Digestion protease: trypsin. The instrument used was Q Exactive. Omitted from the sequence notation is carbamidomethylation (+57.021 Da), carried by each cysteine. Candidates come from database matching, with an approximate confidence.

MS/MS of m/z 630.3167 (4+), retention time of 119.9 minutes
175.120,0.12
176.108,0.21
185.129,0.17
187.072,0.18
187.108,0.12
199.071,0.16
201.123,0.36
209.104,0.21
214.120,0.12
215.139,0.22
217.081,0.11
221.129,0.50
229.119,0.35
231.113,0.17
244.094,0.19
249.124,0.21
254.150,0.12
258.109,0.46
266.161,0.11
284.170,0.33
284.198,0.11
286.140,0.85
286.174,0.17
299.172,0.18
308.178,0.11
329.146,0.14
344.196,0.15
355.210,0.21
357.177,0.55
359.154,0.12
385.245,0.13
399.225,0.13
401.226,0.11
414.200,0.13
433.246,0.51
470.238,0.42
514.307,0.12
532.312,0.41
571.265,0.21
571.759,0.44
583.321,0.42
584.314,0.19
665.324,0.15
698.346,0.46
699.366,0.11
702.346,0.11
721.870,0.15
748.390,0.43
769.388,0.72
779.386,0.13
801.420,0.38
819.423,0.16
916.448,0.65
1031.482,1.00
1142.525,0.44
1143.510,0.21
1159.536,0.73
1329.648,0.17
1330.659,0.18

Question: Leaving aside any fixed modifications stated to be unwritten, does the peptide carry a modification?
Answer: No.

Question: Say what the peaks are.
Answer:
- 284.170: y2+
- 355.210: y3+
- 470.238: y4+
- 583.321: y5+
- 698.346: y6+
- 769.388: y7+
- 916.448: y8+
- 1031.482: y9+
- 1159.536: y10+
- 1329.648: y12+
- 665.324: y12++
- 721.870: y13++
- 779.386: y14++
- 249.124: b2+
- 433.246: b4+
- 532.312: b5+
- 748.390: b7+
- 819.423: b8+
- 266.161: y2-H2O+
- 1142.525: y10-NH3+
- 571.265: y10-H2O++
- 571.759: y10-NH3++
- 231.113: b2-H2O+
- 344.196: b3-H2O+
- 514.307: b5-H2O+
- 801.420: b8-H2O+
- 221.129: a2+
- 185.129: internal LA
- 187.072: internal DA
- 199.071: internal TD-H2O
- 201.123: internal VT
- 209.104: internal AH
- 214.120: internal AAA
- 215.139: internal TL
- 217.081: internal TD
- 229.119: internal DL
- 244.094: internal QD
- 258.109: internal DAA
- 284.198: internal LAV
- 286.140: internal DLG
- 299.172: internal GIQ
- 329.146: internal DAAA
- 357.177: internal IQD
- 385.245: internal TLAV
- 399.225: internal DLGI
- 414.200: internal GIQD
- 1330.659: y12+ isotope

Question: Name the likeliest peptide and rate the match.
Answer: FTLAVTDAAADLGIQDFADLDAHK (99%)